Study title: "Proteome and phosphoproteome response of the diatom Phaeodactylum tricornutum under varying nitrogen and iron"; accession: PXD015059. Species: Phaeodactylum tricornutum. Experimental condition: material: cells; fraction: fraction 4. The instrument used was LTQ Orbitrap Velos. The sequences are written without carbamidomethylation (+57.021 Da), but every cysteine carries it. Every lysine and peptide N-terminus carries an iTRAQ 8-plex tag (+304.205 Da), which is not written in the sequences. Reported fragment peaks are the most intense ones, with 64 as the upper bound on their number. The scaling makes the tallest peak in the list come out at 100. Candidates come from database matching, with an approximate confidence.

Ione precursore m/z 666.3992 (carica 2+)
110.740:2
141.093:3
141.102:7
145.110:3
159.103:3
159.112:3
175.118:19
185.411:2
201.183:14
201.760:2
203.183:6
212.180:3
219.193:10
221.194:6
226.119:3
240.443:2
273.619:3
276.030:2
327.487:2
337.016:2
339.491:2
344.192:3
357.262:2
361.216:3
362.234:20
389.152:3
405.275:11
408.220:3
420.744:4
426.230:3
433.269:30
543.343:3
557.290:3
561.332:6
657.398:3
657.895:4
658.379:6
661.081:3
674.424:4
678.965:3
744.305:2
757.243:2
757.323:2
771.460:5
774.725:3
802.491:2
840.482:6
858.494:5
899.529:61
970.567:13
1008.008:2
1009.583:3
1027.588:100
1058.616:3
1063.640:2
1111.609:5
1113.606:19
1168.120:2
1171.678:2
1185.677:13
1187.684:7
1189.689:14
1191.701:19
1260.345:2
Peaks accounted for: {"y1 +R": 175.118, "y3 +SV": 361.216, "y5 +SI": 561.332, "y6 +L": 674.424, "y8 +PQ": 899.529, "y9 +A": 970.567, "b1 +G": 362.234, "b2 +A": 433.269, "b4 +PQ": 658.379, "b5 +L": 771.460, "b6 +S": 858.494, "b8 +IS": 1058.616, "y3-NH3": 344.192, "b6-H2O": 840.482, "a2": 405.275, "parent-H2O 2+": 657.398, "parent-NH3 2+": 657.895, "internal-PQ": 226.119, "internal-PQLS": 426.230}
Match: GAPQLSISVR, 0.99
PTMs: only the fixed ones
Order taken from the database: P3-Q4